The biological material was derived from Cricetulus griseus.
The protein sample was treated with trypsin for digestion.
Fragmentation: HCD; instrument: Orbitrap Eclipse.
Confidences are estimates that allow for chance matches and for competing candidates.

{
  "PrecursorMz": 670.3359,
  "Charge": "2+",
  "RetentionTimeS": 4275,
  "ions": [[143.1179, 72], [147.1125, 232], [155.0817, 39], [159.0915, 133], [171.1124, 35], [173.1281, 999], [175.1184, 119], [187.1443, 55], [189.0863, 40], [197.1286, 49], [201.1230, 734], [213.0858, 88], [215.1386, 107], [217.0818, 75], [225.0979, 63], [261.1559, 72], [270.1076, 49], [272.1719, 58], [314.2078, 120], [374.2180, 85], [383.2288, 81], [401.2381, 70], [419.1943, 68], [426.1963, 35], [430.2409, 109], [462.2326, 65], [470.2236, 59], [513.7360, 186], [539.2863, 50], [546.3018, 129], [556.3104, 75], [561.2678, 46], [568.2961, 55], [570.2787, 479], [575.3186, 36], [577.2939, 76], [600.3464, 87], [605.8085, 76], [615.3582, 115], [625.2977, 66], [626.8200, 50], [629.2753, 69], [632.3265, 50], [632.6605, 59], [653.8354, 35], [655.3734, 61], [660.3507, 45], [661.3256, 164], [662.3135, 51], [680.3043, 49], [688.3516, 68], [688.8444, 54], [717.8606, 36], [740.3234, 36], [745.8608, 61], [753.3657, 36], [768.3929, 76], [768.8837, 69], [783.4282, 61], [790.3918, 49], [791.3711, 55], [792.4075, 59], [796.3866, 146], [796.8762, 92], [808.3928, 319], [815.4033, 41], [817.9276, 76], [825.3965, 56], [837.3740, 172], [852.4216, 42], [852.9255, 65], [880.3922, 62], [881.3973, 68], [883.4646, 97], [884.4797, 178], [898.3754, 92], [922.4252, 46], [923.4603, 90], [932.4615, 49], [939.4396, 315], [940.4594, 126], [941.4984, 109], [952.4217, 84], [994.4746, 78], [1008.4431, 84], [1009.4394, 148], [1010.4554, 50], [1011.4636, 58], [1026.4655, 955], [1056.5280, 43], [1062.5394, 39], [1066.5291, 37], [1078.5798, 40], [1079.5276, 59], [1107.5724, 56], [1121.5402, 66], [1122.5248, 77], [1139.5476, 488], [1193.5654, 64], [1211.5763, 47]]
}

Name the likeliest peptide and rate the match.
SIISMFDRENK 99%

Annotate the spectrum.
147.1125 (y1), 173.1281 (a2), 201.1230 (b2), 261.1559 (y2), 314.2078 (b3), 383.2288 (b4-H2O), 401.2381 (b4), 470.2236 (y7^2+), 513.7360 (y8^2+), 546.3018 (y4), 561.2678 (y9-H2O^2+), 570.2787 (y9^2+), 626.8200 (y10^2+), 661.3256 (y5), 790.3918 (y6-H2O), 791.3711 (y6-NH3), 808.3928 (y6), 932.4615 (b8-H2O), 939.4396 (y7), 1009.4394 (y8-NH3), 1026.4655 (y8), 1079.5276 (b9), 1121.5402 (y9-H2O), 1122.5248 (y9-NH3), 1139.5476 (y9), 1193.5654 (b10)

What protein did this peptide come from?
Programmed cell death protein 6 (Pdcd6, A0A8C2LMF5), residues 67 to 77.

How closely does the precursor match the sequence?
The error is -2.2 ppm, given a calculated m/z of 670.3374.